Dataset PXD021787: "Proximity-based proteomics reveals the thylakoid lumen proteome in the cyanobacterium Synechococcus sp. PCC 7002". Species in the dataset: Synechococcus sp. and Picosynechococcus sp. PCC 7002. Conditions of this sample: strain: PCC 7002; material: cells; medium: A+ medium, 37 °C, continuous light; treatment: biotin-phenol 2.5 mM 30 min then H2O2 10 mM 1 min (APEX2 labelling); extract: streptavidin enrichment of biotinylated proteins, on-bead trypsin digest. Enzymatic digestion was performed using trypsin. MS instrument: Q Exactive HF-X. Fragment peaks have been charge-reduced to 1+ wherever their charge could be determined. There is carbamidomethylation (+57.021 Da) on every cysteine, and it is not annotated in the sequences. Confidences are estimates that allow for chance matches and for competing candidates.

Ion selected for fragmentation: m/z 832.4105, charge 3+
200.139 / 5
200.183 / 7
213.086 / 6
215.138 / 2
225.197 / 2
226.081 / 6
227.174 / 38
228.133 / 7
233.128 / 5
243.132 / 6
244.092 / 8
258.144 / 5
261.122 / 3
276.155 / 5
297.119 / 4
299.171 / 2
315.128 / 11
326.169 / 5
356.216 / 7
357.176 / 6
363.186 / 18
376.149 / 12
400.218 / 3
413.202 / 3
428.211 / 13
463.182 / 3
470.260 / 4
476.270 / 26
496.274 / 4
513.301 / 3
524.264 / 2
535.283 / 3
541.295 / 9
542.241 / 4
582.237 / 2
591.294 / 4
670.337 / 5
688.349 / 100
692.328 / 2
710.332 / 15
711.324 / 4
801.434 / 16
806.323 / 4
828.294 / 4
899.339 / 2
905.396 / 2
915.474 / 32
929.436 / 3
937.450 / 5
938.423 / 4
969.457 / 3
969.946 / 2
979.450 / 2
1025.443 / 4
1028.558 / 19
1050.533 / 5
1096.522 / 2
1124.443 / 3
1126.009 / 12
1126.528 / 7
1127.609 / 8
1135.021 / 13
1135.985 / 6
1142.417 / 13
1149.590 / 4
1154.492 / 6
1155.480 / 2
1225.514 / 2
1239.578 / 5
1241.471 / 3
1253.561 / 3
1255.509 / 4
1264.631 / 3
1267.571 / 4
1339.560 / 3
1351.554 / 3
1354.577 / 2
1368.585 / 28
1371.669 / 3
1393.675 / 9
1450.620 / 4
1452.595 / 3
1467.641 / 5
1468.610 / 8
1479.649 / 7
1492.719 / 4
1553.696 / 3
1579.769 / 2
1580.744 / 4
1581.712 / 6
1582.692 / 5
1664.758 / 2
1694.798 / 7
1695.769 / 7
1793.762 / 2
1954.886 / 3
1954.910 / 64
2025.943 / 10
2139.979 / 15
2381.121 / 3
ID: IIENAPYDSVEDVLNIPDLSEK and a sodium ion in place of a proton (+21.982 Da), position not fixed by the fragments [probable, 90%]
Protein: Photosystem II extrinsic protein U (psbU, P74765)
Measured neutral mass: 2494.210 Da
Peak assignments: y6 = 688.349, y17 = 1954.910, b2 = 227.174, y8 = 915.474, b12 = 1368.585, y4 = 476.270, y9 = 1028.558, y3 = 363.186, y7 = 801.434, y19 = 2139.979, y20(2+) = 1135.021, IENA internal = 428.211, y20-18(2+) = 1126.009, PYD internal = 376.149, ENA internal = 315.128, y18 = 2025.943, b5 = 541.295, y12 = 1393.675, EN internal = 244.092, b15 = 1694.798, LN internal = 228.133, b3 = 356.216, IEN internal = 357.176, EN-18 internal = 226.081, IE internal = 243.132, PD internal = 213.086, y2-18 = 258.144, b13 = 1467.641, PY-28 internal = 233.128, y6-18 = 670.337, IPD internal = 326.169, y2 = 276.155, LN-28 internal = 200.139, b13-17 = 1450.620, PDLSE internal = 542.241, y5 = 591.294, b14 = 1580.744, ENA-18 internal = 297.119, b4 = 470.260, y16(2+) = 929.436, PDLS internal = 413.202, PY internal = 261.122, y11 = 1264.631, a5 = 513.301, PYDS internal = 463.182, y17-17(2+) = 969.457, b12-17 = 1351.554, y14 = 1579.769, IE-28 internal = 215.138, b5-17 = 524.264